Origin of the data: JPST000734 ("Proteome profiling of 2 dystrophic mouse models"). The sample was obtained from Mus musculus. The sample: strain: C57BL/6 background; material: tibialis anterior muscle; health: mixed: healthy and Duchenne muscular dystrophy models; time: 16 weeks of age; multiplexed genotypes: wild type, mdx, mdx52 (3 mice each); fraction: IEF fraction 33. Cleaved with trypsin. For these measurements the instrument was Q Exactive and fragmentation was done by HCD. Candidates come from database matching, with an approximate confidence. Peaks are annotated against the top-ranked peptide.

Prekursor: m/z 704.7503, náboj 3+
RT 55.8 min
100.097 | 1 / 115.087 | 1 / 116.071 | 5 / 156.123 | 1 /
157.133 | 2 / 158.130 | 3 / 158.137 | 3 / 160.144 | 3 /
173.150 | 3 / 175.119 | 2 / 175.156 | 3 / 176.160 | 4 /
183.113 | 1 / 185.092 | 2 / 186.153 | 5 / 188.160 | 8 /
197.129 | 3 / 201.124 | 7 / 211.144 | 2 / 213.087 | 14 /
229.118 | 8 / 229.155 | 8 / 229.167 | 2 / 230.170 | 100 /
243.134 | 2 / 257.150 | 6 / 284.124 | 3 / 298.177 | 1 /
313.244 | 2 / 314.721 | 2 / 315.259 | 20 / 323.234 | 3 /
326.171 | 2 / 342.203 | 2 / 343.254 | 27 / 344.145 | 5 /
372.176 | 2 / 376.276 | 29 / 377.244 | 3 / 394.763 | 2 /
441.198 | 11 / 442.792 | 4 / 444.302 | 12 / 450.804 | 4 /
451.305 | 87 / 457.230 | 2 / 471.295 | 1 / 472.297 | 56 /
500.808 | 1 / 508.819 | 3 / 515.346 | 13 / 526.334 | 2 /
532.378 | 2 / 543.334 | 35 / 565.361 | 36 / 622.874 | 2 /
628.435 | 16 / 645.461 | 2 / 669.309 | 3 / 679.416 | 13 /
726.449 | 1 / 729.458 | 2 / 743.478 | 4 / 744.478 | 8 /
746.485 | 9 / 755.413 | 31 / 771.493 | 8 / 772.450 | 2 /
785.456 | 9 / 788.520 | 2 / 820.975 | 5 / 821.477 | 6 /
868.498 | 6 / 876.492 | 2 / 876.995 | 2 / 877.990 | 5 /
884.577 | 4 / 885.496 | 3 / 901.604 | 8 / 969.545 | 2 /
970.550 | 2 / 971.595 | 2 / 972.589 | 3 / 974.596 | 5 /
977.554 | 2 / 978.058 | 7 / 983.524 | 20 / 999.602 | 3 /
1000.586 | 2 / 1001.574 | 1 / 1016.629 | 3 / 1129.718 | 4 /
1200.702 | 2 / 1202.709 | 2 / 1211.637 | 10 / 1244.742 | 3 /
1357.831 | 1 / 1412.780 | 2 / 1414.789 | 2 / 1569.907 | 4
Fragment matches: y(1) +K[TMT6plex] 376.276; y(2) +R 532.378; y(3) +L 645.461; y(3)++ 323.234; y(4) +E[Methyl] 788.520; y(4)++ 394.763; y(5) +L 901.604; y(5)++ 451.305; y(6) +D 1016.629; y(6)++ 508.819; y(7) +L 1129.718; y(7)++ 565.361; y(8) +D 1244.742; y(8)++ 622.874; y(9) +I 1357.831; y(9)++ 679.416; y(11) +PD 1569.907; y(11)++ 785.456; y(12)++ +A 820.975; y(13)++ +E 885.496; b(1) +[TMT6plex]-L 343.254; b(2) +E 472.297; b(3) +A 543.334; b(5) +PD 755.413; b(6) +I 868.498; b(7) +D 983.524; b(9) +LD 1211.637; y(3)-NH3 628.435; y(3)-NH3++ 314.721; y(4)-NH3 771.493; y(5)-NH3 884.577; y(5)-NH3++ 442.792; y(6)-NH3 999.602; y(13)-H2O++ 876.492; a(1) 315.259; a(2) 444.302; internal-PD-CO 185.092; internal-DI-CO 201.124; internal-PD 213.087; internal-DI 229.118; internal-LE[Methyl]-CO 229.155; internal-LE[Methyl] 257.150; internal-APD 284.124; internal-PDI 326.171; internal-IDL 342.203; internal-DID 344.145; internal-DLE[Methyl] 372.176; internal-PDID 441.198; internal-DIDL 457.230; internal-LE[Methyl]LR 526.334; internal-PDIDLD 669.309; tag ion 230.170; y(12)++ isotope 821.477; y(13)-H2O++ isotope 876.995
Matches:
1. [TMT6plex]-LEAPDIDLDLE[Methyl]LRK[TMT6plex] (0.90)
Modified residues: a TMT 6/10/11-plex tag on the N-terminus, methylation on E11 and a TMT 6/10/11-plex tag on K14
Precursor error: +2.2 ppm
Matched intensity: 82%
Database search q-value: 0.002
Measured neutral mass: 2111.229 Da